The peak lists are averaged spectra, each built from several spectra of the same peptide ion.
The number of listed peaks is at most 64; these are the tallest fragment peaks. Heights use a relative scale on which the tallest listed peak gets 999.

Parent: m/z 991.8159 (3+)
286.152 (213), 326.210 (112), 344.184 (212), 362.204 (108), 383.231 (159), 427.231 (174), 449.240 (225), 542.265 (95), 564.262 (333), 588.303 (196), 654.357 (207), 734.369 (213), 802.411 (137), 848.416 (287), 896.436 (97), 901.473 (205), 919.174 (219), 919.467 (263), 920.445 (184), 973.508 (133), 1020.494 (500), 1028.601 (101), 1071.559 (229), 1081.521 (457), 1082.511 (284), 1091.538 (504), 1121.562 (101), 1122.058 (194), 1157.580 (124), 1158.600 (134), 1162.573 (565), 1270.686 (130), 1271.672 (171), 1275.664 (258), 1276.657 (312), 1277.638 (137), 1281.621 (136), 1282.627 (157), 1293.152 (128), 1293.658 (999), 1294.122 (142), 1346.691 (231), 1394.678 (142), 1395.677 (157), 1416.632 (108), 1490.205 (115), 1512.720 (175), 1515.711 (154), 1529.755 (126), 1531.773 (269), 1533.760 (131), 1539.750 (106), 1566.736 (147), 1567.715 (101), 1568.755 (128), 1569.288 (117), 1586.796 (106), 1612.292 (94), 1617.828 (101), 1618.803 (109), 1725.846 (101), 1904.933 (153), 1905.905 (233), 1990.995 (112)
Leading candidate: AGQIM[+15.9949]QSPAGQTQQGQALAATANGIDSNTK (fairly confident, 90%)
PTMs: oxidation on M5
Explained intensity: 36%
Bond coverage: 13 of 29
From protein: Long-chain fatty acid transport protein (fadL, P10384)
Protein positions: 192-221
Stretches of unproven order: A1-S7, P8-Q14, G15-Q16, G24-I25, N28-K30
Ion assignments: 362.20 -> y3; 449.24 -> y4; 564.26 -> y5; 734.37 -> y7; 848.42 -> y8; 919.47 -> y9; 1020.49 -> y10; 1091.54 -> y11; 1162.57 -> y12; 1275.66 -> y13; 1346.69 -> y14; 1531.77 -> y16; 1121.56 -> y23++; 1294.12 -> y26-NH3++; 1991.00 -> b21-CH4SO; 1122.06 -> y23++ isotope; 1276.66 -> y13 isotope

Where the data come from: The sample originates from Escherichia coli. Fragmentation = HCD.